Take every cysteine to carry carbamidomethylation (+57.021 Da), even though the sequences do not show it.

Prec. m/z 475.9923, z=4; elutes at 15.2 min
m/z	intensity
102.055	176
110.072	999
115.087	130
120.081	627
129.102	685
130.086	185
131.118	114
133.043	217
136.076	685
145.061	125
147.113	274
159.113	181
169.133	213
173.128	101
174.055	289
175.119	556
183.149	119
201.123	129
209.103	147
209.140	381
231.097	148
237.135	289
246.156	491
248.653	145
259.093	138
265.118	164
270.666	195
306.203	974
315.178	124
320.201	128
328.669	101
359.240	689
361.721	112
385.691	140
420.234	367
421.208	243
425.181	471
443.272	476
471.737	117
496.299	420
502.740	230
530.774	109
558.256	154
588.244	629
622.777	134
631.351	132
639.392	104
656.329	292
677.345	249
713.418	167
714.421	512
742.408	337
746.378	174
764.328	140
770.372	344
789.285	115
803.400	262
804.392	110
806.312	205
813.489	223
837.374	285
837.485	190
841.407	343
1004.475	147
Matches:
1. GTRKPVEEYANCHLAR [0.99]
Mods: only the fixed ones
Formula: C80H129N27O25S
Error: +1.4 ppm
Matched intensity: 45%
Organism: Homo sapiens
Specificity: one end was not made by the enzyme
Order taken from the database: G1-R3
Labelled peaks:
ion	m/z
immonium E	102.055
immonium H	110.072
immonium C(cam)	133.043
immonium Y	136.076
y_1	175.119
EE-CO internal	231.097
y_2	246.156
y_4++	248.653
EE internal	259.093
b_5++	270.666
b_3	315.178
b_6++	320.201
y_5++	328.669
y_3	359.240
y_6++	385.691
y_7++	421.208
b_4	443.272
parent-NH3++++	471.737
y_4	496.299
y_8++	502.740
b_9++	530.774
y_9-H2O++	558.256
y_10-H2O++	622.777
b_6	639.392
y_5	656.329
y_6	770.372
y_7	841.407
y_8	1004.475

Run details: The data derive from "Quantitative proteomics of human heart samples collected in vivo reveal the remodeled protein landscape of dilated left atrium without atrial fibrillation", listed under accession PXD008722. Taxonomy: Homo sapiens. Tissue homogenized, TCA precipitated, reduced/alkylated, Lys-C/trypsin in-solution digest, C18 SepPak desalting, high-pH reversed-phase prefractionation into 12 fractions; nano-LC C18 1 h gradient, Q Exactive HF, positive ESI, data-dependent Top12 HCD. Experimental condition: material: right atrium biopsy; clinical group: mitral valve regurgitation; fraction: 7. Proteins were digested with trypsin. Fragmentation type: HCD.